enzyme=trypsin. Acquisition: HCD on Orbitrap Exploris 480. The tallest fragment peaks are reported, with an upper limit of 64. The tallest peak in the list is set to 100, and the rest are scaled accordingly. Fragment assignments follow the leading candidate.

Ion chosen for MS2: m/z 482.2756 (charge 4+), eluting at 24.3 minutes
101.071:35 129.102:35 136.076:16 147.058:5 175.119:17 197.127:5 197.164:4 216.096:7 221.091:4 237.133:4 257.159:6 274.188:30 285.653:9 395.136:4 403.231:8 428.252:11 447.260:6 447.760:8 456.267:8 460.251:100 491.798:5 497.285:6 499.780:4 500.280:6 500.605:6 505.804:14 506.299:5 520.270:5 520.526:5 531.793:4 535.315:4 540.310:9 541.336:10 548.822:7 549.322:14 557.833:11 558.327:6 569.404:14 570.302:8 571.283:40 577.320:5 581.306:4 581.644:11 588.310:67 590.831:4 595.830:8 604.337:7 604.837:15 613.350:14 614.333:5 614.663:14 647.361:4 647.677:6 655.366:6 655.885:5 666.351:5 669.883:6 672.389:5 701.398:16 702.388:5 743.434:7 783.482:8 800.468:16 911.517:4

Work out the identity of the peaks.
y4 at 460.251; y5 at 588.310; y5-NH3 at 571.283; Q immonium at 101.071; y2 at 274.188; y1 at 175.119; y6 at 701.398; b11-NH3^2 at 604.837; b11^2 at 613.350; b9^2 at 505.804; b10^2 at 549.322; b4 at 428.252; b5 at 541.336; b10-H2O^2 at 540.310; y5-H2O^2 at 285.653; b7 at 783.482; y5-H2O at 570.302; b8^2 at 456.267; b8-NH3^2 at 447.760; y3 at 403.231; b11-H2O^2 at 604.337; internal-SQ at 216.096; b6 at 655.366; y2-NH3 at 257.159; y13^3 at 500.280; b8-H2O^2 at 447.260; b9-NH3^2 at 497.285; b12^2 at 669.883; b8 at 911.517

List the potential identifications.
KIADLNKQVSQLQGEVR
Est. probability: 99%

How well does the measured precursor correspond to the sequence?
The calculated value is m/z 482.2746, and the resulting error is +2.0 ppm.